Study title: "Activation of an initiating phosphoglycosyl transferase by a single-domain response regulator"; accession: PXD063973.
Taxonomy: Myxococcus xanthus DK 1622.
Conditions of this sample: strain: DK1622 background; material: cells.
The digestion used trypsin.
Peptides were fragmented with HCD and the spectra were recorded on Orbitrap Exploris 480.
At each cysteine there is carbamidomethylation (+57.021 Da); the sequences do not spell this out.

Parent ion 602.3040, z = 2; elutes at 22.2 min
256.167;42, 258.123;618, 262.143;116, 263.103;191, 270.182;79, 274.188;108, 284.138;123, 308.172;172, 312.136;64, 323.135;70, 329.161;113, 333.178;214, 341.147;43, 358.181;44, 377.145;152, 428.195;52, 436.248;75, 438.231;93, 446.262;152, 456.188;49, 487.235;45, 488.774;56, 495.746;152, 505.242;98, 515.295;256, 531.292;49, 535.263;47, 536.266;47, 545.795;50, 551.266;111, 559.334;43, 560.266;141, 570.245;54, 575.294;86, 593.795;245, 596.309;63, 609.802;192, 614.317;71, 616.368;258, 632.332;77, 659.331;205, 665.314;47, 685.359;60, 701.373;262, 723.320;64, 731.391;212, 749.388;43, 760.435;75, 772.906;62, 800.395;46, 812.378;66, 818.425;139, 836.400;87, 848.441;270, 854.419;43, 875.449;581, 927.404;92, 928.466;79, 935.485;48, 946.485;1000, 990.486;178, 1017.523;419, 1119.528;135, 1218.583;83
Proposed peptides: {"WAAGSN[+0.9840]GLLADK": 0.99}
Modified residues: deamidation on N6
Chemical formula: C53H82N14O18
Monoisotopic mass: 1202.5932 Da
Backbone bonds with an ion: 9 of 11
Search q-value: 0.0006
Taxon: Myxococcus xanthus
Measured neutral mass: 1202.593 Da
Order not shown by the fragments: G7-L8, D11-K12
Fragment matches:
258.12 b2
262.14 y2
329.16 b3
333.18 y3
438.23 y9++
446.26 y4
593.80 prec-NH3++
616.37 y6
731.39 y7
818.43 y8
875.45 y9
928.47 y10-H2O
946.49 y10
1017.52 y11